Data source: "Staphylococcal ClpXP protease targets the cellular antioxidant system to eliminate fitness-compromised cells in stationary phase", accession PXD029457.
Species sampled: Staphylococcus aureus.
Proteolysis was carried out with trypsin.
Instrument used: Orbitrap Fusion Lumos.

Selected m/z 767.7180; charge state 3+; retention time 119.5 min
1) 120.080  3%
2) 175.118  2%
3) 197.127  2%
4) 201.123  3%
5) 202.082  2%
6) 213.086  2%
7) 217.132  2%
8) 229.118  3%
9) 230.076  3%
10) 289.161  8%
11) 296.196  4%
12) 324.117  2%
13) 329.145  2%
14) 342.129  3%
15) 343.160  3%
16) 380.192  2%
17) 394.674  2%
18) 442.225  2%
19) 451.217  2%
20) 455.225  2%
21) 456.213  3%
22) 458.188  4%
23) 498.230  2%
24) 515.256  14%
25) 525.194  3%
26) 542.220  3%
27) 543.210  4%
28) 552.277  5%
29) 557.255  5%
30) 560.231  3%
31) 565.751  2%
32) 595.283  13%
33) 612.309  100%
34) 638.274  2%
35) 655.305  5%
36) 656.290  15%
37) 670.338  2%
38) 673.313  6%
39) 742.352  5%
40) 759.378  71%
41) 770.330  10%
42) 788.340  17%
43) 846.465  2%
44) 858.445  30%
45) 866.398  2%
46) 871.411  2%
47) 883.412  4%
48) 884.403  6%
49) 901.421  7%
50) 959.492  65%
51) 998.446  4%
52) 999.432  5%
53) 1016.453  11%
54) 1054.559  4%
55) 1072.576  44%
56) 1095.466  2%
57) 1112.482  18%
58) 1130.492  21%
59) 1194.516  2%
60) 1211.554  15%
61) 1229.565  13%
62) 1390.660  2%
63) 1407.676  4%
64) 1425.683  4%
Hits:
- QTESNIDIDNVLTVFPPENR: 99%
Modifications: none
Share of listed intensity explained: 90%
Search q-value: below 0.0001
Source protein: Global transcriptional regulator CodY (codY, P63843)
Explained peaks: 175.118 (y1) | 289.161 (y2) | 515.256 (y4) | 612.309 (y5) | 759.378 (y6) | 380.192 (y6 2+) | 858.445 (y7) | 959.492 (y8) | 1072.576 (y9) | 560.231 (b5) | 673.313 (b6) | 788.340 (b7) | 901.421 (b8) | 1016.453 (b9) | 1130.492 (b10) | 1229.565 (b11) | 498.230 (y4-NH3) | 595.283 (y5-NH3) | 742.352 (y6-NH3) | 1054.559 (y9-H2O) | 213.086 (b2-NH3) | 342.129 (b3-NH3) | 542.220 (b5-H2O) | 655.305 (b6-H2O) | 656.290 (b6-NH3) | 770.330 (b7-H2O) | 883.412 (b8-H2O) | 884.403 (b8-NH3) | 998.446 (b9-H2O) | 999.432 (b9-NH3) | 1112.482 (b10-H2O) | 1211.554 (b11-H2O) | 1425.683 (b13-H2O) | 201.123 (internal TV) | 202.082 (internal SN) | 229.118 (internal ID) | 230.076 (internal DN) | 329.145 (internal DNV) | 343.160 (internal NID) | 458.188 (internal DIDN) | 120.080 (F immonium)